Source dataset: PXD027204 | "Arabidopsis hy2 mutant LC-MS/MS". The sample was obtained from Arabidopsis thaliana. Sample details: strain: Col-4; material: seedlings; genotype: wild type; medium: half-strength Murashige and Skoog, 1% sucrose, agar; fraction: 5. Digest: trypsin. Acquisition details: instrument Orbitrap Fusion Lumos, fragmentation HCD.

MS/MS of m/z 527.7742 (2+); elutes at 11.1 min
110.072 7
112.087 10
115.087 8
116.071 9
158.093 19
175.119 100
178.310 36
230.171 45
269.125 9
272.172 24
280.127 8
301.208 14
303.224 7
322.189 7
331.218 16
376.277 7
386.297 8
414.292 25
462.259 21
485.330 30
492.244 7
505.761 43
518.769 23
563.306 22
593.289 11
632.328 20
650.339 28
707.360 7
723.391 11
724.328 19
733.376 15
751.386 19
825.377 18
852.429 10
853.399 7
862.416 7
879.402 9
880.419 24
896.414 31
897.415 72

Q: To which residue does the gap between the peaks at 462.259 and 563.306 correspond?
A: It works out to 101.047, which fits threonine (T) (residue mass 101.048).

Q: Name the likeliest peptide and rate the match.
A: (+229.16)-TMTSTER (confidence 0.99)

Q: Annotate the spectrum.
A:
112.087: imm(R-NH3)
158.093: y1-NH3
175.119: y1
230.171: intact tag
303.224: a1
331.218: b1
462.259: b2
492.244: y4
518.769: p-H2O++
563.306: b3
593.289: y5
632.328: b4-H2O
650.339: b4
723.391: a5
724.328: y6
733.376: b5-H2O
751.386: b5
862.416: b6-H2O

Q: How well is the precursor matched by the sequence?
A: Since the calculated m/z is 527.7737, the error works out to +1.0 ppm.

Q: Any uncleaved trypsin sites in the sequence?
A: No, none.

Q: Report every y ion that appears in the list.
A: y1, y4, y5 and y6.